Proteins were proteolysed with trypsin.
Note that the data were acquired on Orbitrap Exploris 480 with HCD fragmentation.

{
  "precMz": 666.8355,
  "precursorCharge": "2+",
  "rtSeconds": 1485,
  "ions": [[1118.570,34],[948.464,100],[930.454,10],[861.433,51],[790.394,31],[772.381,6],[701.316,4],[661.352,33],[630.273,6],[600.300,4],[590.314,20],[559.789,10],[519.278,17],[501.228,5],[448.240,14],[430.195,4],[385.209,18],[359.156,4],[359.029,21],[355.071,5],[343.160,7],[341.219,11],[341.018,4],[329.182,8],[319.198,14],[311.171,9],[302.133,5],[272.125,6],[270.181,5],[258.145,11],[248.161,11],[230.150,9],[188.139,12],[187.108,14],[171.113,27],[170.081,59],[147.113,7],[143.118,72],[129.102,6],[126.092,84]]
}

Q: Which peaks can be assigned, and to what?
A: [(147.113, "y1"), (248.161, "y2"), (319.198, "y3"), (448.240, "y4"), (519.278, "y5"), (590.314, "y6"), (661.352, "y7"), (790.394, "y8"), (861.433, "y9"), (948.464, "y10"), (171.113, "b2"), (385.209, "b3"), (129.102, "y1-H2O"), (230.150, "y2-H2O"), (772.381, "y8-H2O"), (930.454, "y10-H2O"), (143.118, "a2"), (272.125, "int AEA"), (302.133, "int K(mal)S"), (343.160, "int AEAA"), (359.156, "int SAEA")]

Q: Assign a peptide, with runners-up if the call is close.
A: AVK(mal)SAEAAAEATK
Conf.: 99%

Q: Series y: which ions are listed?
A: y1, y2, y3, y4, y5, y6, y7, y8, y9 and y10.

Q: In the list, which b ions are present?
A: b2 and b3.